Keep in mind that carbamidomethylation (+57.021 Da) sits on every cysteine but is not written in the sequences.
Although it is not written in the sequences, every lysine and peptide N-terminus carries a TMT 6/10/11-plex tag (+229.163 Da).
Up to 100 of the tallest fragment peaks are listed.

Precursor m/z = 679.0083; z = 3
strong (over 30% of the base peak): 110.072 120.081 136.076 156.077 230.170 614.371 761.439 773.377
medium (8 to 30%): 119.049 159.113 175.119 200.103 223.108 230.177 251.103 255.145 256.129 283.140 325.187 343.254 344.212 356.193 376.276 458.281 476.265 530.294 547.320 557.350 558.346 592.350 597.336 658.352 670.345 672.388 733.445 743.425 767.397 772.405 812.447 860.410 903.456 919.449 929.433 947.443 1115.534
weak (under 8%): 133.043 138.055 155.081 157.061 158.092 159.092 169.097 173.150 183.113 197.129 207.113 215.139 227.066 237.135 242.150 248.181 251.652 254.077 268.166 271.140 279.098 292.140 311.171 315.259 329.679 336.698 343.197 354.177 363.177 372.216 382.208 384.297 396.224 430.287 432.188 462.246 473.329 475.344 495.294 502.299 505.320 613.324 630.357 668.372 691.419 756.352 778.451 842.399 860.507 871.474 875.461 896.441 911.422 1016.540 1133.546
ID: NWQDSSVSYAAGALTVH - 0.99
Modifications: only the fixed ones; Mass error: +1.0 ppm; Bonds covered: 12 of 16; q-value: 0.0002; Species: Homo sapiens; Measured neutral mass: 2034.003 Da
Annotated peaks: imm(H) 110.072; imm(Y) 136.076; y1 156.077; imm(W) 159.092; AAG internal 200.103; cleaved tag 230.170; y2-18 237.135; GAL internal 242.150; y2 255.145; AAGA internal 271.140; GALT internal 343.197; b1 344.212; y3 356.193; a2 502.299; b2 530.294; y6 597.336; a3 630.357; b3 658.352; y7 668.372; b4-17 756.352; b4 773.377; b5-18 842.399; b5 860.410; a6 919.449; b6-18 929.433; b6 947.443; b8-18 1115.534; b8 1133.546

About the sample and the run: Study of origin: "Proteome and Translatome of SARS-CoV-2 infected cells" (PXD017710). Material from Homo sapiens was analysed. Experimental condition: run type: fraction series; material: cells; fraction: 4. Digestion was done with trypsin. Fragmentation by HCD; spectra measured on Q Exactive HF.